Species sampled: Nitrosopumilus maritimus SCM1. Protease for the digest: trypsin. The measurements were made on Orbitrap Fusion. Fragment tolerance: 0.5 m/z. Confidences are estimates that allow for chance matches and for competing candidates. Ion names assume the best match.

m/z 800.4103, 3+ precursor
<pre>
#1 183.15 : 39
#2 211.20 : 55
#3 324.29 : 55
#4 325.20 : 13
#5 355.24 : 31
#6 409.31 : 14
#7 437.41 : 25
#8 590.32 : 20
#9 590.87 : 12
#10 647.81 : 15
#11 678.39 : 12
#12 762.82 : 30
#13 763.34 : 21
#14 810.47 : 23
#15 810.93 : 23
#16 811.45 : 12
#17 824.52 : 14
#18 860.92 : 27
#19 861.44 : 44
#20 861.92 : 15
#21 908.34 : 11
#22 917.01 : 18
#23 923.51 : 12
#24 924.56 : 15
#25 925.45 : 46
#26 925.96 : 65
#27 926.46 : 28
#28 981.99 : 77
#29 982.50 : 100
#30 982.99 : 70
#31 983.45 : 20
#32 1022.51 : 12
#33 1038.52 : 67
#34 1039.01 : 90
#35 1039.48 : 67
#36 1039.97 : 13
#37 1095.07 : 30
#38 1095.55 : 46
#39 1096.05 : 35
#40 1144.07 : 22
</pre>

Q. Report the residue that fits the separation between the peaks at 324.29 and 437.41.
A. The separation is 113.12, consistent with leucine or isoleucine (L/I) at residue mass 113.08.

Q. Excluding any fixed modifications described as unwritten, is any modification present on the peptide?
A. No, none.

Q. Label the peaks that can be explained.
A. [(183.15, "a2"), (211.20, "b2"), (324.29, "b3"), (409.31, "a4"), (437.41, "b4"), (590.32, "y9 2+"), (647.81, "y10 2+"), (678.39, "y5"), (762.82, "y19 3+"), (810.47, "y13 2+"), (860.92, "y14 2+"), (908.34, "y7"), (925.45, "y15 2+"), (981.99, "y16 2+"), (1038.52, "y17 2+"), (1095.07, "y18 2+")]

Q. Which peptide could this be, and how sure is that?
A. IPIILETPIDDDRDDFENIR
Assignment confidence: 0.99
Not ruled out: nothing close

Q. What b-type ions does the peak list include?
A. b2, b3 and b4.